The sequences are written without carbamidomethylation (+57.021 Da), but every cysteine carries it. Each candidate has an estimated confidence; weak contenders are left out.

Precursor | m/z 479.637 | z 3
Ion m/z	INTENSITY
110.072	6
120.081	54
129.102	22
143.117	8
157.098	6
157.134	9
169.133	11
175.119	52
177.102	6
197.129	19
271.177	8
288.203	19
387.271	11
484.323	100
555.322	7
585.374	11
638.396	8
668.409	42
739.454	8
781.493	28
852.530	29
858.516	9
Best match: LGVRLELATPVLR (0.99)
Modifications: none; Formula: C65H117N19O17; Calculated monoisotopic mass: 1435.8875 Da; Backbone bonds with an ion: 7 of 12; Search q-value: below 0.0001; Residues whose order the peaks leave open: L1-E6
Assignments: 484.323 (y4), 175.119 (y1), 668.409 (b6), 852.530 (b8), 781.493 (b7), 129.102 (int(GV-CO)), 197.129 (int(PV)), 288.203 (y2), 169.133 (int(PV-CO)), 387.271 (y3), 585.374 (y5), 143.117 (a2), 271.177 (y2-NH3), 638.396 (y6-H2O), 157.098 (int(GV))

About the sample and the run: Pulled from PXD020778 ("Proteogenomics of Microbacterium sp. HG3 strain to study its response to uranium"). The sample is from Microbacterium sp. Experimental condition: strain: HG3. Digestion: trypsin. Note that the instrument was Q Exactive HF.